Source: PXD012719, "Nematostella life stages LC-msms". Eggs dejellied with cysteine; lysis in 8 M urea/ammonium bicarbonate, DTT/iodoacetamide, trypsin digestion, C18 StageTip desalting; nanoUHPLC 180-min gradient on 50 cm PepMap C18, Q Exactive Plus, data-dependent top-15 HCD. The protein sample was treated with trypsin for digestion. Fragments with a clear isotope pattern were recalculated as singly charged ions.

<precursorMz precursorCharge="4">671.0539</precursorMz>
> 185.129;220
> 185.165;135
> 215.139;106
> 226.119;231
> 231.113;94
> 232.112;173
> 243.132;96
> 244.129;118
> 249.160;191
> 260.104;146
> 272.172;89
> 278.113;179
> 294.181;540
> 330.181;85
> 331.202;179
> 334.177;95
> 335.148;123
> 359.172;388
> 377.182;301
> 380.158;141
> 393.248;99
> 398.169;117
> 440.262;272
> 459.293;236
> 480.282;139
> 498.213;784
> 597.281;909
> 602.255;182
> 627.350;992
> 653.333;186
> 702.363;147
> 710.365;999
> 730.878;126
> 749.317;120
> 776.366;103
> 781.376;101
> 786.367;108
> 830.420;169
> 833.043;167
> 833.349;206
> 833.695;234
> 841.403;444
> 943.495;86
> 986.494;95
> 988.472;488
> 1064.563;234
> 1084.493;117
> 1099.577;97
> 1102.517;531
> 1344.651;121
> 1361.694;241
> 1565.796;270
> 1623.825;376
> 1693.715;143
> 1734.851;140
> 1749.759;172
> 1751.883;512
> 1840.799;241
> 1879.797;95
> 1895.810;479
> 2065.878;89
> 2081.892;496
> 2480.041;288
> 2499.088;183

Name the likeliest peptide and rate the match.
1) AIGDDKWFC(+57.02)EDNKNFMLVYC(+57.02)R: 99%

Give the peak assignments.
185.129 b2
244.129 internal DK
335.148 y2
498.213 y3
597.281 y4
710.365 y5
786.367 b7
841.403 y6
988.472 y7
1102.517 y8
1344.651 y10
1693.715 b14
1840.799 b15
1895.810 y14
2081.892 y15
2480.041 y19-NH3

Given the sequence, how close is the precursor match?
The calculated value is m/z 671.0541, and the resulting error is -0.3 ppm.

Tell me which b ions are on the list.
b2, b7, b14 and b15.

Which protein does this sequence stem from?
ShKT domain-containing protein (NEMVEDRAFT_v1g233799, A7T1A9), residues 40 to 60.

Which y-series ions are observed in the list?
y2, y3, y4, y5, y6, y7, y8, y10, y14 and y15.